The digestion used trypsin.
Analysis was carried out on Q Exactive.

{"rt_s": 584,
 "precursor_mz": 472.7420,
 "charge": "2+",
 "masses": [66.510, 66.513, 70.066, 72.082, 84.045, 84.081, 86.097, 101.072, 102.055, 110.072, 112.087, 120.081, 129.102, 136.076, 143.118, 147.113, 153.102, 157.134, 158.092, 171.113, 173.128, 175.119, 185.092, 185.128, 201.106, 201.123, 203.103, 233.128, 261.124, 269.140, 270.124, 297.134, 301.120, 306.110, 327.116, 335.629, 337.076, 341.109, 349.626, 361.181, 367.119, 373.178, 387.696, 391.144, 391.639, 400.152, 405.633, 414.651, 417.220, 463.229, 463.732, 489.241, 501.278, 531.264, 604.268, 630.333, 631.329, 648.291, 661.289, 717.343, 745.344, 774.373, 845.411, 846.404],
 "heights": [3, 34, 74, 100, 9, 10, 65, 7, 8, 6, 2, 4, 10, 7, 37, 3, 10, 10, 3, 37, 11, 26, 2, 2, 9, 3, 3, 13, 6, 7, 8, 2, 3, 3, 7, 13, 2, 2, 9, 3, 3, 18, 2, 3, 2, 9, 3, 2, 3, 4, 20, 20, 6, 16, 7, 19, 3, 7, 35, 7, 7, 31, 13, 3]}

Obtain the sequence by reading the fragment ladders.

The neutral mass of the precursor (m/z 472.7420, 2+) is 943.469 Da.

y series (read from the C-terminus; start 19.018, water plus a proton):
y1 175.119: +156.101 = R
y(n) 361.181: +186.062 = possibly W, or A + D, or E + G (order not shown)
y(n) 489.241: +128.060 = Q
y(n) 604.268: +115.027 = D
y(n) 661.289: +57.021 = G
y(n) 774.373: +113.084 = L/I
y(n) 845.411: +71.038 = A
The gap from the last y ion to the whole peptide (MH+) is 99.07, which corresponds to V

Combined: VALGDQ[186.062]R. These steps give only the mass of each gap. Each L may be isoleucine.

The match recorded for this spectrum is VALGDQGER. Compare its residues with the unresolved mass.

The gap of 186.062 is GE, calculated 186.064.
Its calculated mass is 943.472 Da, and the precursor gives 943.469.

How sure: confident
Interpreted peaks: Imm-V = 72.082 | Imm-E-H2O = 84.045 | Imm-L/I = 86.097 | Imm-Q = 101.072 | Imm-E = 102.055 | Imm-R-NH3 = 112.087 | a2 = 143.118 | b2-H2O = 153.102 | AL-CO internal = 157.134 | y1-NH3 = 158.092 | b2 = 171.113 | y1 = 175.119 | AL internal = 185.128 | y3 = 361.181 | y4 = 489.241 | y5 = 604.268 | y6 = 661.289 | y7 = 774.373 | y8 = 845.411